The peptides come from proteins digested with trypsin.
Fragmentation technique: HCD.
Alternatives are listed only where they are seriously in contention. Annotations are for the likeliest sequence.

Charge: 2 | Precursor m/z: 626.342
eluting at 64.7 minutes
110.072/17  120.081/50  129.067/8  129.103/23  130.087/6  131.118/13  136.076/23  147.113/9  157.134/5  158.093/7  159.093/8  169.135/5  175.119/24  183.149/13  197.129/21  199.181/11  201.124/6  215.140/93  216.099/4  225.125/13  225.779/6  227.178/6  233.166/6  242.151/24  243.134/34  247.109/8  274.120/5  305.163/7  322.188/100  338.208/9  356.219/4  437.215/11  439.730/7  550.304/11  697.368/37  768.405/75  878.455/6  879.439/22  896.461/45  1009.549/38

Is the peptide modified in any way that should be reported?
Nope.

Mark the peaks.
175.119,y1 +R
322.188,y2 +F
437.215,y3 +D
550.304,y4 +L
697.368,y5 +F
768.405,y6 +A
896.461,y7 +Q
1009.549,y8 +L
243.134,b2 +EI
356.219,b3 +L
158.093,y1-NH3
305.163,y2-NH3
878.455,y7-H2O
879.439,y7-NH3
439.730,y7-H2O(2+)
225.125,b2-H2O
338.208,b3-H2O
215.140,a2
199.181,int IL-CO
227.178,int IL
242.151,int LQ
120.081,imm(F)

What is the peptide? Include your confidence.
EILQAFLDFR, confident

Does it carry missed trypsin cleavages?
No site was missed.

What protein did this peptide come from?
DNA gyrase subunit A, chloroplastic/mitochondrial (A0A3B6KS89), residues 446 to 455; the same sequence is also encoded elsewhere (other genes: 4).

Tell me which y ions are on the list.
y1, y2, y3, y4, y5, y6, y7 and y8.

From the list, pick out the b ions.
b2 and b3.